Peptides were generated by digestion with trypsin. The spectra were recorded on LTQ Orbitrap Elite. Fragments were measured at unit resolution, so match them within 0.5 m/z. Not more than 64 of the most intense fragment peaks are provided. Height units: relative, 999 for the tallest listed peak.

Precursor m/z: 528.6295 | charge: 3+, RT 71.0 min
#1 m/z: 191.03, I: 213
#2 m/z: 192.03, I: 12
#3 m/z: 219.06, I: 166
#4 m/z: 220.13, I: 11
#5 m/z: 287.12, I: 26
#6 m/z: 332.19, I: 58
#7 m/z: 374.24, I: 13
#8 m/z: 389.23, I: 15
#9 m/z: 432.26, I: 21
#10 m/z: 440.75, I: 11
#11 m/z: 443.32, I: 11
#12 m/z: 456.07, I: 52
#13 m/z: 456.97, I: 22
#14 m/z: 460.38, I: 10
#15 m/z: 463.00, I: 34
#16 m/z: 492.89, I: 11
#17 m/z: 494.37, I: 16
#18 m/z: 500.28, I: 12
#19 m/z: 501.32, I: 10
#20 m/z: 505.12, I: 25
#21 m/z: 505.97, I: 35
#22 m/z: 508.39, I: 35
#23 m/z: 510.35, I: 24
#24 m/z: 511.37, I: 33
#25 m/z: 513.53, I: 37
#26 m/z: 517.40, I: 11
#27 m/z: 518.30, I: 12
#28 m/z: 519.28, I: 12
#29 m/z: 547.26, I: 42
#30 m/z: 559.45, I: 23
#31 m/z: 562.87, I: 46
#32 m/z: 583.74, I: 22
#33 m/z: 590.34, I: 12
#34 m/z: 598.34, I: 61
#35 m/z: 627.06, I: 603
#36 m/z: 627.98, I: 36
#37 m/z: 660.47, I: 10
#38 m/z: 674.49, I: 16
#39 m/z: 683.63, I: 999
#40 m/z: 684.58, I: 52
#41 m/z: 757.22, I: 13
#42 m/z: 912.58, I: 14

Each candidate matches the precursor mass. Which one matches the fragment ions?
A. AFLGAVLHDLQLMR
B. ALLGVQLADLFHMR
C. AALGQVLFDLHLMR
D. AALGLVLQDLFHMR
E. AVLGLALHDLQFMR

AFLGAVLHDLQLMR (A).

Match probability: 99%
Annotation: y4 (547.26) | y8^2 (513.53) | y9^2 (562.87) | y10^2 (598.34) | y11^2 (627.06) | y12^2 (683.63) | y12^3 (456.07) | b2 (219.06) | b3 (332.19) | b6 (559.45) | b9^2 (463.00) | b10-H2O^2 (510.35) | a2 (191.03) | a5 (432.26)